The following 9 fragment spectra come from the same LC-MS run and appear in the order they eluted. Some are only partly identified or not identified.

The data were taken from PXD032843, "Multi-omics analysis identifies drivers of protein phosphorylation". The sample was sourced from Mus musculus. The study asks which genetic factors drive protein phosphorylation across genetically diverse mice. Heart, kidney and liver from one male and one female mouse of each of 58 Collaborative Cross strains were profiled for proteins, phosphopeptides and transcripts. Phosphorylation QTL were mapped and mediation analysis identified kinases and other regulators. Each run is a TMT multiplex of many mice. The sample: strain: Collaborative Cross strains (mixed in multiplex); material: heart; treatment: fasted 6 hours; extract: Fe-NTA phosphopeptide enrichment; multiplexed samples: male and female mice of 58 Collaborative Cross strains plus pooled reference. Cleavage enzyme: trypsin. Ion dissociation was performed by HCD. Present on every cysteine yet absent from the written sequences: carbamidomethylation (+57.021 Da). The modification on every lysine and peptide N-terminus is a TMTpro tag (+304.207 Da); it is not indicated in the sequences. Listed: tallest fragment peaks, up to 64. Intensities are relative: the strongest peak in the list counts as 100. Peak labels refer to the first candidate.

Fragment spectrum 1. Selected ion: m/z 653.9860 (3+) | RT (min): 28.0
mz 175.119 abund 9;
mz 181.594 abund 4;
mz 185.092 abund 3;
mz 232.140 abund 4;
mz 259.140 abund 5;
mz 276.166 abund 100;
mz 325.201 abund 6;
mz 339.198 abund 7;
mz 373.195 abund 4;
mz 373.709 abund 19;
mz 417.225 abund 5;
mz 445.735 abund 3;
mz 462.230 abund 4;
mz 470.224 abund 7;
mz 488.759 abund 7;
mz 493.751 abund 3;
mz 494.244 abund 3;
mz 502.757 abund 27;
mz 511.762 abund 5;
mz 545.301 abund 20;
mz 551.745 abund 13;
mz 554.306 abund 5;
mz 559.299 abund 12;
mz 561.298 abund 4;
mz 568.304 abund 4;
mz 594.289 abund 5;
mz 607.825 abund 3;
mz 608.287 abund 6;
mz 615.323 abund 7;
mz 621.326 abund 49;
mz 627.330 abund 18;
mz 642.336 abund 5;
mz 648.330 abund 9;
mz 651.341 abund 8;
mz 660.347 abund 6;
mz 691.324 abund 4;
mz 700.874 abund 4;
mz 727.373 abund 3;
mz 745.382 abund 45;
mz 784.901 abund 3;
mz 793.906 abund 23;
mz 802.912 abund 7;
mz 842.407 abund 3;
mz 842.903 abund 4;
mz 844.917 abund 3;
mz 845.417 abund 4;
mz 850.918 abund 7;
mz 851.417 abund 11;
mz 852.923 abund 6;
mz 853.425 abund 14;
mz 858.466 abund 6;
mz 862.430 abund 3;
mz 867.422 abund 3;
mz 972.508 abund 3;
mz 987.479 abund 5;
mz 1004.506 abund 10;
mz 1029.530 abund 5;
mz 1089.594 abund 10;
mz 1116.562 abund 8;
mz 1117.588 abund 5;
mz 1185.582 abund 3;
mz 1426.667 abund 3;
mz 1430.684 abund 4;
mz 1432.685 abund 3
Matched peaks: 175.119 is y1 +R | 276.166 is y2 +T | 462.230 is y4 +AD | 561.298 is y5 +V | 648.330 is y6 +S | 745.382 is y7 +P | 373.195 is y7 2+ | 858.466 is y8 +L | 972.508 is y9 +N | 1029.530 is y10 +G | 1116.562 is y11 +S | 339.198 is b3 2+ +RSE | 551.745 is b7 2+ | 608.287 is b8 2+ +L | 842.903 is b13 2+ | 259.140 is y2-NH3 | 727.373 is y7-H2O | 1185.582 is y12-H3PO4 | 373.709 is b4-H3PO4 2+ | 417.225 is b5-H3PO4 2+ | 445.735 is b6-H3PO4 2+ | 1004.506 is b7-H3PO4 | 502.757 is b7-H3PO4 2+ | 1117.588 is b8-H3PO4 | 559.299 is b8-H3PO4 2+ | 607.825 is b9-H3PO4 2+ | 651.341 is b10-H3PO4 2+ | 691.324 is b10-H2O 2+ | 700.874 is b11-H3PO4 2+ | 793.906 is b13-H3PO4 2+ | 621.326 is precursor-H3PO4 3+ | 185.092 is PS internal | 470.224 is PSVAD internal
Proposed peptide: RSES[Phospho]SGNLPSVADTR
Reliability: 98%
Error: -1.1 ppm

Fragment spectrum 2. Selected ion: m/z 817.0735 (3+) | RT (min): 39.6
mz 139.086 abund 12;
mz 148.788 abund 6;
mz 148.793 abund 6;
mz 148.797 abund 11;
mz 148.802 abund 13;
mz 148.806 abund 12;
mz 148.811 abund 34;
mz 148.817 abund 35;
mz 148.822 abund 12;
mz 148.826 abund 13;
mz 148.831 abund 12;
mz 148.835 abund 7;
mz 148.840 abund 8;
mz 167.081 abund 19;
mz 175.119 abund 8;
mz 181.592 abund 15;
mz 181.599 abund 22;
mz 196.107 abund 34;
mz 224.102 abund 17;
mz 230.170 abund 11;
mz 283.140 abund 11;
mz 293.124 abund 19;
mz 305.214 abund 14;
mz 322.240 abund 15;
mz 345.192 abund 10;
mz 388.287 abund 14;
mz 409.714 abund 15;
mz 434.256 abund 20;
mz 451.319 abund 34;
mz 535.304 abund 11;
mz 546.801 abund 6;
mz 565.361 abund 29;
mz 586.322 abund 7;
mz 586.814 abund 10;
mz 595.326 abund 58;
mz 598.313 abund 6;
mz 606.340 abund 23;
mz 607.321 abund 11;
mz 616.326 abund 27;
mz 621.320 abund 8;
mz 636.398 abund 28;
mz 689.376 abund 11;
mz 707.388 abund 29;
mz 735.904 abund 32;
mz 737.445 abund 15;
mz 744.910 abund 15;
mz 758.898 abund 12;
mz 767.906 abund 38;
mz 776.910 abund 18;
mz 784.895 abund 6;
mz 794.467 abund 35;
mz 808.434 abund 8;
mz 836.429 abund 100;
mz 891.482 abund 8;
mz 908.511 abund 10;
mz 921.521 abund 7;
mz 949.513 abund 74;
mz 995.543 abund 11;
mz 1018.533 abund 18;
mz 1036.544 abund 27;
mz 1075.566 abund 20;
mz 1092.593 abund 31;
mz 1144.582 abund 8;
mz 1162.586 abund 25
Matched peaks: 451.319 is y1 +K | 565.361 is y2 +N | 636.398 is y3 +A | 737.445 is y4 +T | 794.467 is y5 +G | 908.511 is y6 +N | 995.543 is y7 +S | 1092.593 is y8 +P | 546.801 is y8 2+ | 595.326 is y9 2+ +P | 434.256 is b1 +E | 535.304 is b2 +T | 606.340 is b3 +A | 707.388 is b4 +T | 836.429 is b5 +E | 949.513 is b6 +L | 1036.544 is b7 +S | 891.482 is y6-NH3 | 586.322 is y9-H2O 2+ | 586.814 is y9-NH3 2+ | 689.376 is b4-H2O | 1018.533 is b7-H2O | 1075.566 is b8-H2O | 1162.586 is b9-H3PO4 | 808.434 is a5 | 921.521 is a6 | 305.214 is cleaved tag
Proposed peptide: ETATELSGS[Phospho]PPSNGTANK
Reliability: 95%
Error: -1.8 ppm

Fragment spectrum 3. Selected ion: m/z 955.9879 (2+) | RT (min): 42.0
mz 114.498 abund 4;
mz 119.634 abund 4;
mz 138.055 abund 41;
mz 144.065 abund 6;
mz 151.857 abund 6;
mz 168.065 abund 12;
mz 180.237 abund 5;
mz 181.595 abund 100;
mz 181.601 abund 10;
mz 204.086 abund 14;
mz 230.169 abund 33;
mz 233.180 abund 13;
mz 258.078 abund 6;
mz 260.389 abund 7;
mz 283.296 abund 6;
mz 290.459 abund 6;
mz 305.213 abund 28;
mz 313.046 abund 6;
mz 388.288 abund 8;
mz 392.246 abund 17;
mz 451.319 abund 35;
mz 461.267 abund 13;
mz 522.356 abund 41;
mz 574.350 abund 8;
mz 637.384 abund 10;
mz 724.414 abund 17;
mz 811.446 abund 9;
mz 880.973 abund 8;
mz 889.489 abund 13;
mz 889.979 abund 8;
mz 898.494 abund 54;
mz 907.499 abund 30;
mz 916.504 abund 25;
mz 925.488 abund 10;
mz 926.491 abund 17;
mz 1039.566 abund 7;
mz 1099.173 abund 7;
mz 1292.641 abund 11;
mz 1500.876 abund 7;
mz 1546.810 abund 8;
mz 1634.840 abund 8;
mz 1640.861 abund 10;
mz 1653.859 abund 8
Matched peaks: 451.319 is y1 +K | 522.356 is y2 +A | 637.384 is y3 +D | 724.414 is y4 +S | 811.446 is y5 +S | 925.488 is y6 +N | 392.246 is b1 +S | 461.267 is b2-H3PO4 | 574.350 is b3-H3PO4 | 305.213 is cleaved tag
Proposed peptide: SS[Phospho]LNSINSSDAK
Reliability: 85%
Close rivals: SSLNS[Phospho]INSSDAK, 15%
The site of the modification is ambiguous.
Error: -1.6 ppm

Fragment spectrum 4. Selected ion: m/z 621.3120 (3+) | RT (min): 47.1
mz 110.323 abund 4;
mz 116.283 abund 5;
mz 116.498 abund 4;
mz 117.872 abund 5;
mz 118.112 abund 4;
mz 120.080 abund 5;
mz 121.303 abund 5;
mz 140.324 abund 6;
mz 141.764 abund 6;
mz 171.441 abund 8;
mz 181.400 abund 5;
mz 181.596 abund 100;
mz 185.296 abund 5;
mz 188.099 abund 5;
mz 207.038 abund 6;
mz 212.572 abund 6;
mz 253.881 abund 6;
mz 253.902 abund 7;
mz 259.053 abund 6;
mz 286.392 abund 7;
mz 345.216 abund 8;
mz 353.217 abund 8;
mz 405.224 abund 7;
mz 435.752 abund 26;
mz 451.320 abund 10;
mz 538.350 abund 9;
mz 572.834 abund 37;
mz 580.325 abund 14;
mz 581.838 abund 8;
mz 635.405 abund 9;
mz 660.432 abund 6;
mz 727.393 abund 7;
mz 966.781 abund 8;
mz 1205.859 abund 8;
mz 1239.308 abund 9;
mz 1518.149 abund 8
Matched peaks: 451.320 is y1 +K | 538.350 is y2 +S | 635.405 is y3 +P | 580.325 is b3 +STS | 727.393 is b4 +F | 120.080 is immonium F
Proposed peptide: STSFM[Oxidation]SVS[Phospho]PSK
Reliability: 70%
Close rivals: STSFM[Oxidation]S[Phospho]VSPSK, 15%
The site of the modification is ambiguous.

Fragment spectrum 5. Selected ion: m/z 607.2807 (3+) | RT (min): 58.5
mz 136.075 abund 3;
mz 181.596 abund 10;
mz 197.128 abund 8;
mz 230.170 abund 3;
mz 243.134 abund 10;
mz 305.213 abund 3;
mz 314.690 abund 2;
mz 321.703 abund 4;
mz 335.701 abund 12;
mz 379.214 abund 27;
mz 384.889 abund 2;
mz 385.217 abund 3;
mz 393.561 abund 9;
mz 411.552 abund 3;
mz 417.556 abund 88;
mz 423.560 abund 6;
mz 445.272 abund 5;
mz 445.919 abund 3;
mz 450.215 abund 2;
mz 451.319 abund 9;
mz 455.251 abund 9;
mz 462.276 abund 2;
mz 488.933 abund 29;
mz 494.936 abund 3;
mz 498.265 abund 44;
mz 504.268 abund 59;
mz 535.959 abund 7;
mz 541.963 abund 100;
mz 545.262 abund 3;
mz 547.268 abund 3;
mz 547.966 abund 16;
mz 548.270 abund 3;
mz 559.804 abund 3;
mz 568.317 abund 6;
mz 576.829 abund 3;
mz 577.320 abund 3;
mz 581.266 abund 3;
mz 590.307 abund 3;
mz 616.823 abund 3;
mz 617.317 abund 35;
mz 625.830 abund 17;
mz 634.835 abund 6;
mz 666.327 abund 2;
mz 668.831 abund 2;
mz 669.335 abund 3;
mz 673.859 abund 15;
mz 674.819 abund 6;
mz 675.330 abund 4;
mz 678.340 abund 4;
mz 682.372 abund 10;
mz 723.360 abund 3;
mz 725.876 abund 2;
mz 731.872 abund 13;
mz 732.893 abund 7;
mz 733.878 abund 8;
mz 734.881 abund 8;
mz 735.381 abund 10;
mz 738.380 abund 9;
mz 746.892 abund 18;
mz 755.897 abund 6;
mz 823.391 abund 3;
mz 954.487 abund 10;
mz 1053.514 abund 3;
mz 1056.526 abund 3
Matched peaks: 954.487 is y8 | 243.134 is y2-H2O | 590.307 is y10-H3PO4 2+ | 445.272 is b2-H3PO4 | 559.804 is b7-H3PO4 2+ | 617.317 is b8-H3PO4 2+ | 674.819 is b9-H3PO4 2+ | 305.213 is cleaved tag
Proposed peptide: AS[Phospho]S[Phospho]RPRPDDLEI
Reliability: 90%
Error: -2.0 ppm

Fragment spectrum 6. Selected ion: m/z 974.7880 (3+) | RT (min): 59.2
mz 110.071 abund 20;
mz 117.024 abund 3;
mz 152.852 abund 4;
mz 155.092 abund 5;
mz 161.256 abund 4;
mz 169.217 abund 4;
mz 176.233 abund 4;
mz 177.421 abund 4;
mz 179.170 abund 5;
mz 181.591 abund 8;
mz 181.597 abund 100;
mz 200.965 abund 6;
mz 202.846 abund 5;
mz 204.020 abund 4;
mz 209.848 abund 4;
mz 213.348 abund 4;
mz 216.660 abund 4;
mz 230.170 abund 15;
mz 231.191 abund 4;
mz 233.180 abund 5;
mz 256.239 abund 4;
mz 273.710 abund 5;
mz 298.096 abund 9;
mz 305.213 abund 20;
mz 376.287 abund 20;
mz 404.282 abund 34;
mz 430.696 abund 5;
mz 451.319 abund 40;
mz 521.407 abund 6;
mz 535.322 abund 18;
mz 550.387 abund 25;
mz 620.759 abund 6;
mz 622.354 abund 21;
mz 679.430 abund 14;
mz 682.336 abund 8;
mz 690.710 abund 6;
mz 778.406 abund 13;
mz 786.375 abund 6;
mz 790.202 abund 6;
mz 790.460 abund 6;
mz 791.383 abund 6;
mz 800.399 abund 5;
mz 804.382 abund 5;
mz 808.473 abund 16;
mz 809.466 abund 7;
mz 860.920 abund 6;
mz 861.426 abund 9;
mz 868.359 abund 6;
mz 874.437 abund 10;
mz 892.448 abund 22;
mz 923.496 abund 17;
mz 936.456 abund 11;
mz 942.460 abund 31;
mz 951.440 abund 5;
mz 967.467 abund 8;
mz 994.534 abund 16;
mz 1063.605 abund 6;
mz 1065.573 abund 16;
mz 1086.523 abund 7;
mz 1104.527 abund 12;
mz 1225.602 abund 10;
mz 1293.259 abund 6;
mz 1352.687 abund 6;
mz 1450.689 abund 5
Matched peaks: 451.319 is y1 +K | 550.387 is y2 +V | 679.430 is y3 +E | 808.473 is y4 +E | 923.496 is y5 +D | 994.534 is y6 +A | 1065.573 is y7 +A | 1225.602 is y8 +C | 804.382 is y12 2+ | 860.920 is y13 2+ +L | 404.282 is b1 +V | 535.322 is b2 +M | 622.354 is b3 +S | 790.460 is y4-H2O | 778.406 is b5-H3PO4 | 892.448 is b6-H3PO4 | 1104.527 is b8-H3PO4 | 951.440 is b16-H3PO4 2+ | 376.287 is a1 | 298.096 is HC internal | 110.071 is immonium H | 305.213 is cleaved tag | 861.426 is y13 2+ isotope
Proposed peptide: VMSSS[Phospho]NPDLTGSHCAADEEVK
Reliability: 60%
Close rivals: VMSS[Phospho]SNPDLTGSHCAADEEVK, 35%
The site of the modification is ambiguous.

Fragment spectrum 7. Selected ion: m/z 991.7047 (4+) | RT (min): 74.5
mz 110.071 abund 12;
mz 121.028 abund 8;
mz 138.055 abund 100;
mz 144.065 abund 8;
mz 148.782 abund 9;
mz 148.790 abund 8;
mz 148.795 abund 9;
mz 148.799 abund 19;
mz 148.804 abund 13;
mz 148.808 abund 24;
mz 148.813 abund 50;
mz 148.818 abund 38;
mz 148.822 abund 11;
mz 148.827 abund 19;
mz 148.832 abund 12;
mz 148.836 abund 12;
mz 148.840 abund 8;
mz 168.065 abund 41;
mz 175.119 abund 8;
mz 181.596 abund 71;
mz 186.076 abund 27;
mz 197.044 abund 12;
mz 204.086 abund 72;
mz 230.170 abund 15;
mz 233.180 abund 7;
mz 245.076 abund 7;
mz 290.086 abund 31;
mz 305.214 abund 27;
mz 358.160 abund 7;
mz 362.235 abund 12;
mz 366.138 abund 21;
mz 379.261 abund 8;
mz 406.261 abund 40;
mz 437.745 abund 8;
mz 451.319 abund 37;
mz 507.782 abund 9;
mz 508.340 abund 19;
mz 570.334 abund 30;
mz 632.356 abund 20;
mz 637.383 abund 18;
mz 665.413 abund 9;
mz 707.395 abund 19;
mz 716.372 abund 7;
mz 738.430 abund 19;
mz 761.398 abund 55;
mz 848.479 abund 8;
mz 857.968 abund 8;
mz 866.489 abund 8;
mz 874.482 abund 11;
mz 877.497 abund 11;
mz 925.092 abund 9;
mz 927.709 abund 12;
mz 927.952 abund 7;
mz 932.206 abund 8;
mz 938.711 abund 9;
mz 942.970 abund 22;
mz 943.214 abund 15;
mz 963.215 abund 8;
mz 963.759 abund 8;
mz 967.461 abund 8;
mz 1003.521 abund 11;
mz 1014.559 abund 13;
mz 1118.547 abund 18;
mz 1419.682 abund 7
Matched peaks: 451.319 is y1 +K | 508.340 is y2 +G | 637.383 is y3 +E | 738.430 is y4 +T | 866.489 is y5 +Q | 406.261 is b1 +T | 632.356 is b3 +PE | 761.398 is b4 +E | 874.482 is b5 +L | 1003.521 is b6 +E | 1118.547 is b7 +D | 1419.682 is b10 +VSD | 848.479 is y5-H2O | 358.160 is LED internal | 110.071 is immonium H | 305.214 is cleaved tag
Proposed peptide: TPEELEDVSDLEDDHEVRSHT[Phospho]S[Phospho]IQTEGK
Reliability: 30%
Close rivals: TPEELEDVSDLEDDHEVRS[Phospho]HT[Phospho]SIQTEGK, 25%; TPEELEDVSDLEDDHEVRS[Phospho]HTS[Phospho]IQTEGK, 25%; TPEELEDVS[Phospho]DLEDDHEVRS[Phospho]HTSIQTEGK, 5%
The site of the modification is ambiguous.

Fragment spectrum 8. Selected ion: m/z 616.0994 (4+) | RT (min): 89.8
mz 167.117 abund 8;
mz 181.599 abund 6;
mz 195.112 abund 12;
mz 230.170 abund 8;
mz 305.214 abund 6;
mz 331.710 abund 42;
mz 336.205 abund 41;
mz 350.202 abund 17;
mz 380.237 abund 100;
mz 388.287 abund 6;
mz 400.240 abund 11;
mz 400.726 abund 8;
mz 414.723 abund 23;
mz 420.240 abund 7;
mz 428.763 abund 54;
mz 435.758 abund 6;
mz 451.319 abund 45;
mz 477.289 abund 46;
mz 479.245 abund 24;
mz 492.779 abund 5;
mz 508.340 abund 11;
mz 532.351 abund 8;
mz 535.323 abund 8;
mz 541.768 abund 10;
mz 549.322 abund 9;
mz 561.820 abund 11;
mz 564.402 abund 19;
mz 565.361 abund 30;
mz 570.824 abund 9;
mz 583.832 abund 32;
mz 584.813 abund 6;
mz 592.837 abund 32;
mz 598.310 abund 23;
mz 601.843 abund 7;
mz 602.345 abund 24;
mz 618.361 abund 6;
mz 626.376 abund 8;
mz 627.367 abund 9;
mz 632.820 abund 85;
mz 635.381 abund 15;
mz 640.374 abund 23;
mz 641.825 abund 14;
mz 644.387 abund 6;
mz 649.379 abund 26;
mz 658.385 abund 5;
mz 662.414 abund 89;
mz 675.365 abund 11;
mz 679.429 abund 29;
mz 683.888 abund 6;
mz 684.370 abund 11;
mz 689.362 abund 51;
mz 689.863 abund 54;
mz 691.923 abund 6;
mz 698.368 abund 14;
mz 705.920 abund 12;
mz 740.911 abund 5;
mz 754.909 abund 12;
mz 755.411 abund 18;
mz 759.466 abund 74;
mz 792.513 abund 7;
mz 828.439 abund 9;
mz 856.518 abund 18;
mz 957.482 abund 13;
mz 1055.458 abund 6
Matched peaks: 451.319 is y1 +K | 508.340 is y2 +G | 565.361 is y3 +G | 662.414 is y4 +P | 331.710 is y4 2+ | 759.466 is y5 +P | 380.237 is y5 2+ | 856.518 is y6 +P | 428.763 is y6 2+ | 477.289 is y7 2+ +P | 532.351 is b2 +AR | 541.768 is b8 2+ | 598.310 is b9 2+ +L | 641.825 is b10 2+ +S | 698.368 is b11 2+ +L | 754.909 is b12 2+ +L | 400.240 is b5-H3PO4 2+ | 435.758 is b6-H3PO4 2+ | 492.779 is b8-H3PO4 2+ | 549.322 is b9-H3PO4 2+ | 592.837 is b10-H3PO4 2+ | 632.820 is b10-H2O 2+ | 649.379 is b11-H3PO4 2+ | 689.362 is b11-H2O 2+ | 705.920 is b12-H3PO4 2+ | 167.117 is PP-CO internal | 195.112 is PP internal | 305.214 is cleaved tag | 689.863 is b11-H2O 2+ isotope | 755.411 is b12 2+ isotope
Proposed peptide: ARPTS[Phospho]AGGLSLLPPPPGGK
Reliability: 70%
Close rivals: ARPT[Phospho]SAGGLSLLPPPPGGK, 30%
The site of the modification is ambiguous.

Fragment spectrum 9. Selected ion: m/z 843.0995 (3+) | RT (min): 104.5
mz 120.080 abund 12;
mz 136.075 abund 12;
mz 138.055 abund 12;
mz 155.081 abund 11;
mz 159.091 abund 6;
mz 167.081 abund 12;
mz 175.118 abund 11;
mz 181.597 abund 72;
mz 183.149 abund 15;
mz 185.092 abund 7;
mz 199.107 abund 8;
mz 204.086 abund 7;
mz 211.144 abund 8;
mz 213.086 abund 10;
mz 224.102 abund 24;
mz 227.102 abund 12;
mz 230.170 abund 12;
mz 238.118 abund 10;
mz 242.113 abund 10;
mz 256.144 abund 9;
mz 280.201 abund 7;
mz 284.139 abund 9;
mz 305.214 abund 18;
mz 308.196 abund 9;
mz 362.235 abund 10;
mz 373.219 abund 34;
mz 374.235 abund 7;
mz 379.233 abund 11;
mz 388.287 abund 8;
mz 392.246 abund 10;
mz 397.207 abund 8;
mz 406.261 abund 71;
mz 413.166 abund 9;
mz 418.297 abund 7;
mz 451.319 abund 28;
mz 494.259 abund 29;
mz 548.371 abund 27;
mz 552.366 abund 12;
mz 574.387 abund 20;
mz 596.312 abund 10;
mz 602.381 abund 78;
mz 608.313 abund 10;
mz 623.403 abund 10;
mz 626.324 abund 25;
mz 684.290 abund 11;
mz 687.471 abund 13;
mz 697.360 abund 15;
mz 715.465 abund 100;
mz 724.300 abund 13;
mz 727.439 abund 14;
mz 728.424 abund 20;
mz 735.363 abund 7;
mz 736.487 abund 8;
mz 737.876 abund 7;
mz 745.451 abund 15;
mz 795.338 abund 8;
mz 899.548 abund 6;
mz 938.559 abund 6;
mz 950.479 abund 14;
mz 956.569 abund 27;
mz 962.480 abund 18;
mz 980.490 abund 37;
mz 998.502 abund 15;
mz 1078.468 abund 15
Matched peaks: 175.118 is y1 +R | 373.219 is y3 +PT | 724.300 is y6 +PSS[Phospho] | 795.338 is y7 +A | 1078.468 is y9 +PW | 406.261 is b1 +T | 602.381 is b3 +PV | 715.465 is b4 +L | 899.548 is b6 +PS | 956.569 is b7 +G | 626.324 is y6-H3PO4 | 697.360 is y7-H3PO4 | 980.490 is y9-H3PO4 | 938.559 is b7-H2O | 574.387 is a3 | 687.471 is a4 | 155.081 is GP internal | 167.081 is PS-H2O internal | 183.149 is LP-CO internal | 185.092 is PS internal | 199.107 is PT internal | 211.144 is LP internal | 213.086 is DP internal | 224.102 is PSG-H2O internal | 242.113 is PSG internal | 256.144 is PW-CO internal | 284.139 is PW internal | 308.196 is PPI internal | 379.233 is PPIA internal | 397.207 is PIAD internal | 494.259 is PPIAD internal | 159.091 is immonium W | 305.214 is cleaved tag
Proposed peptide: TPVLPSGPPIADPWAPSS[Phospho]PTR
Reliability: 90%
Close rivals: TPVLPSGPPIADPWAPS[Phospho]SPTR, 10%
The site of the modification is ambiguous.
Error: -3.1 ppm